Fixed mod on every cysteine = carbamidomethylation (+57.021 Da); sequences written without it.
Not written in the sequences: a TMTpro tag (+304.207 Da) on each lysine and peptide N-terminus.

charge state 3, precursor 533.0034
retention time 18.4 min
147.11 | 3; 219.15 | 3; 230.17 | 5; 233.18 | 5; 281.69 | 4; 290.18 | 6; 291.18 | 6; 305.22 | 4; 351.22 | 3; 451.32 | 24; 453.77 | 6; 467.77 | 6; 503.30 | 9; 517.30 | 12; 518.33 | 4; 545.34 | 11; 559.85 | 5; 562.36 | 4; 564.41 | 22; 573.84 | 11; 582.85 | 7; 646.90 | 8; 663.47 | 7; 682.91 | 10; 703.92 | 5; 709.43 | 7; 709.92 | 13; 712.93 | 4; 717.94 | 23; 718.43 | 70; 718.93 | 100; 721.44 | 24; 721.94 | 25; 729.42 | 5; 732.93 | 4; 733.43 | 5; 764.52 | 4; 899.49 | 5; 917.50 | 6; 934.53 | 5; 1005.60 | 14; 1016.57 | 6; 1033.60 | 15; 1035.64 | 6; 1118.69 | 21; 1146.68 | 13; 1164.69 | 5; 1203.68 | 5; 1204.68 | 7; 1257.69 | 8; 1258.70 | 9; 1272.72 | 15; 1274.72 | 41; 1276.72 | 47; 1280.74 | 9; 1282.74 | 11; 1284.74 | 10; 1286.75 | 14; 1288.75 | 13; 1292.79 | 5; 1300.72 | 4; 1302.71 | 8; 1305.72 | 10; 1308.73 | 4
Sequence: TRPSSTVIK - 99%
Modified residues: only the fixed ones
Calculated monoisotopic mass: 1595.9856 Da
Intensity explained: 25%
Backbone bonds with an ion: 5 of 8
Protein: Heterochromatin protein 1-binding protein 3 (HP1BP3, Q5SSJ5)
Taxon: Homo sapiens
Observed mass: 1595.988 Da
Peak identities: 451.32 y1 +K, 564.41 y2 +I, 663.47 y3 +V, 764.52 y4 +T, 1035.64 y7 +PSS, 562.36 b2 +TR, 281.69 b2^2, 934.53 b6, 467.77 b6^2, 1033.60 b7 +V, 517.30 b7^2, 1146.68 b8 +I, 573.84 b8^2, 545.34 b2-NH3, 729.42 b4-NH3, 917.50 b6-NH3, 1016.57 b7-NH3, 1005.60 a7, 1118.69 a8, 305.22 cleaved tag

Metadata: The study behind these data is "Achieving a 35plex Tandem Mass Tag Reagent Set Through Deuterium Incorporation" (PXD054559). The sample was prepared from Homo sapiens. Experimental condition: material: cells. The peptides result from digestion with trypsin. Fragmentation method: HCD.